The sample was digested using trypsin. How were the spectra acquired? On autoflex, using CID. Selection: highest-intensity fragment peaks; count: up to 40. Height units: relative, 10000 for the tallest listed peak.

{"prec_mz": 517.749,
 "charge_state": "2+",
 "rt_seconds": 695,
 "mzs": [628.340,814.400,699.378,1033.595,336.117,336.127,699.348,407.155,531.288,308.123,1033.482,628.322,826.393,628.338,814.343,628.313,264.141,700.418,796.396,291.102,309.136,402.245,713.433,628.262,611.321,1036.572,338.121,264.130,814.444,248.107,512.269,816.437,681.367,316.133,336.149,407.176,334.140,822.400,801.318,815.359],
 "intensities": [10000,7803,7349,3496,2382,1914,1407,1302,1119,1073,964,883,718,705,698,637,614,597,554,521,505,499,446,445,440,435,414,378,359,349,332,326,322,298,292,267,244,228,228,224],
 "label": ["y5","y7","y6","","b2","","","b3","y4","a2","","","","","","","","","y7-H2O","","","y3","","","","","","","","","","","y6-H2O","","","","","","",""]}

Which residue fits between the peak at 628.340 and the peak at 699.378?
Here the gap is 71.038, a match for alanine (A) with its residue mass of 71.037.

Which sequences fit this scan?
(+57.02)-YDAPEVQR - 0.85

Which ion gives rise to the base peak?
m/z 628.340 corresponds to y5, i.e. the last 5 residues (PEVQR), charge 1+.

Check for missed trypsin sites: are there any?
Zero.

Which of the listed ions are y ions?
y3, y4, y5, y6 and y7.